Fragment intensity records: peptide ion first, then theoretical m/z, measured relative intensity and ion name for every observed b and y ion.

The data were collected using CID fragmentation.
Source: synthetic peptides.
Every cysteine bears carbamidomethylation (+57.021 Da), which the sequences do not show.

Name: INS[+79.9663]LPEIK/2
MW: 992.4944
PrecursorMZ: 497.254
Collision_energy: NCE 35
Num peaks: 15
147.113 6 y1+
228.134 24 b2+
260.197 30 y2+
383.691 38 y6++
389.239 5 y3+
395.133 9 b3+
440.712 26 y7++
486.292 100 y4+
508.217 3 b4+
599.376 16 y5+
605.269 1 b5+
734.312 12 b6+
766.375 47 y6+
847.396 6 b7+
880.418 17 y7+

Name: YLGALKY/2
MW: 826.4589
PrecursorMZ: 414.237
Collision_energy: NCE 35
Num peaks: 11
182.081 12 y1+
277.155 39 b2+
310.176 2 y2+
334.176 2 b3+
405.213 11 b4+
423.260 4 y3+
494.297 3 y4+
518.297 4 b5+
551.319 100 y5+
646.392 7 b6+
664.403 4 y6+

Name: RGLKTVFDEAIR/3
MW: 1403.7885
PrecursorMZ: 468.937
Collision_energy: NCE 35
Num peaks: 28
175.119 10 y1+
228.158 1 b4++
244.645 1 y4++
278.682 7 b5++
288.203 8 y2+
302.158 4 y5++
327.214 10 b3+
328.216 22 b6++
359.240 21 y3+
375.693 8 y6++
401.750 9 b7++
425.227 6 y7++
455.309 82 b4+
459.264 27 b8++
488.283 51 y4+
523.785 2 b9++
539.798 3 y9++
556.357 9 b5+
559.304 6 b10++
596.340 2 y10++
603.310 80 y5+
615.846 2 b11++
624.851 2 y11++
655.425 11 b6+
750.378 100 y6+
802.493 1 b7+
849.446 12 y7+
950.494 3 y8+

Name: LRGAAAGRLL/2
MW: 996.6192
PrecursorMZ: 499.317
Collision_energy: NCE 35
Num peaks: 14
245.186 2 y2+
270.192 6 b2+
377.228 31 b8++
398.251 4 b4+
433.770 9 b9++
442.775 100 y9++
458.309 3 y4+
469.288 4 b5+
529.346 4 y5+
540.325 4 b6+
597.347 4 b7+
600.383 5 y6+
671.420 2 y7+
728.441 30 y8+

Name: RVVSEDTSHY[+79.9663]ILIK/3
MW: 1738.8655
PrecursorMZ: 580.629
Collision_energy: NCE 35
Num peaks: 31
187.144 2 y3++
243.686 1 y4++
256.177 1 b2+
260.197 7 y2+
286.164 6 b5++
343.677 4 b6++
355.245 5 b3+
365.201 2 y5++
373.281 6 y3+
433.730 34 y6++
442.277 6 b4+
477.246 13 y7++
486.365 9 y4+
506.246 11 b9++
527.770 51 y8++
571.320 88 b5+
627.761 59 b10++
649.805 2 y10++
684.303 100 b11++
686.347 37 b6+
693.321 3 y11++
729.395 20 y5+
740.845 89 b12++
742.855 6 y12++
787.394 10 b7+
792.389 3 y13++
797.387 16 b13++
866.454 12 y6+
874.427 15 b8+
953.486 3 y7+
1011.485 1 b9+

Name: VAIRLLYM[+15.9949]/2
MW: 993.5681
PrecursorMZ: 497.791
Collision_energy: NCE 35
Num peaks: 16
166.053 13 y1+
171.113 5 b2+
284.197 2 b3+
329.117 93 y2+
412.739 5 y6++
415.268 1 b7++
440.298 5 b4+
442.201 6 y3+
448.257 2 y7++
553.382 7 b5+
555.285 5 y4+
666.466 100 b6+
711.386 9 y5+
824.470 21 y6+
829.529 33 b7+
895.507 3 y7+

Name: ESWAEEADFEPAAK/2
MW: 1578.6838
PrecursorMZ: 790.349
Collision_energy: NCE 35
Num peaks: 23
289.187 3 y3+
386.240 99 y4+
403.161 7 b3+
474.198 9 b4+
515.282 36 y5+
589.272 2 y11++
603.241 14 b5+
662.351 41 y6+
682.312 50 y12++
732.284 16 b6+
777.378 76 y7+
803.321 14 b7+
848.415 100 y8+
918.348 20 b8+
977.457 98 y9+
1065.416 24 b9+
1106.500 73 y10+
1177.537 52 y11+
1194.459 59 b10+
1291.511 1 b11+
1362.548 5 b12+
1363.616 6 y12+
1433.586 12 b13+

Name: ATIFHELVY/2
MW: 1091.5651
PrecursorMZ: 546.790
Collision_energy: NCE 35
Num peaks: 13
182.081 34 y1+
281.150 14 y2+
406.719 2 b7++
433.245 2 b4+
456.253 16 b8++
460.747 3 y7++
523.276 3 y4+
570.303 1 b5+
660.335 1 y5+
807.404 3 y6+
812.430 26 b7+
911.499 100 b8+
920.488 3 y7+

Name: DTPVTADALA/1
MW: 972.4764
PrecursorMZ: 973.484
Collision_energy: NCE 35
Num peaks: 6
561.288 4 y6+
585.288 2 b6+
700.315 3 b7+
757.409 10 y8+
771.352 22 b8+
884.436 100 b9+

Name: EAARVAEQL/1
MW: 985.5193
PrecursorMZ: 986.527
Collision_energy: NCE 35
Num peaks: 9
428.225 15 b4+
527.294 6 b5+
559.309 2 y5+
598.331 16 b6+
715.410 6 y6+
727.373 100 b7+
786.447 7 y7+
855.432 64 b8+
857.484 67 y8+

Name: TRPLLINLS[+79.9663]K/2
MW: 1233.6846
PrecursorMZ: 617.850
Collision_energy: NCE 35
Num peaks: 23
258.156 17 b2+
314.111 3 y2+
347.734 9 b6++
355.209 1 b3+
384.207 2 y6++
404.756 4 b7++
427.195 3 y3+
440.749 3 y7++
461.298 4 b8++
468.293 5 b4+
489.275 5 y8++
541.238 56 y4+
544.797 3 b9++
567.326 4 y9++
581.377 19 b5+
654.322 8 y5+
694.461 100 b6+
767.406 4 y6+
808.504 7 b7+
880.490 7 y7+
921.588 12 b8+
977.543 46 y8+
1088.586 13 b9+

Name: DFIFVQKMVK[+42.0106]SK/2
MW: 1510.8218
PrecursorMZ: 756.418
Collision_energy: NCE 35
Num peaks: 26
234.145 10 y2+
263.103 37 b2+
376.187 59 b3+
404.250 41 y3+
445.760 2 y7++
495.294 16 y8++
503.319 23 y4+
505.262 2 b8++
523.255 40 b4+
568.828 84 y9++
622.324 27 b5+
625.370 57 y10++
634.359 80 y5+
639.849 5 b10++
683.365 6 b11++
698.905 90 y11++
762.454 28 y6+
878.477 4 b7+
890.513 96 y7+
989.581 100 y8+
1009.518 21 b8+
1108.586 36 b9+
1136.650 88 y9+
1249.734 9 y10+
1278.692 40 b10+
1365.724 8 b11+

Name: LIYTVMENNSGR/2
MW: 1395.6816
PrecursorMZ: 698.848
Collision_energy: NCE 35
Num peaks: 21
227.175 5 b2+
232.140 3 y2+
319.172 5 y3+
390.239 5 b3+
433.215 8 y4+
491.286 8 b4+
547.258 20 y5+
585.764 43 y10++
590.355 27 b5+
642.306 1 y11++
676.301 38 y6+
721.395 9 b6+
807.341 100 y7+
850.438 9 b7+
906.410 20 y8+
964.481 4 b8+
1007.457 20 y9+
1078.524 5 b9+
1165.556 4 b10+
1170.521 20 y10+
1222.577 2 b11+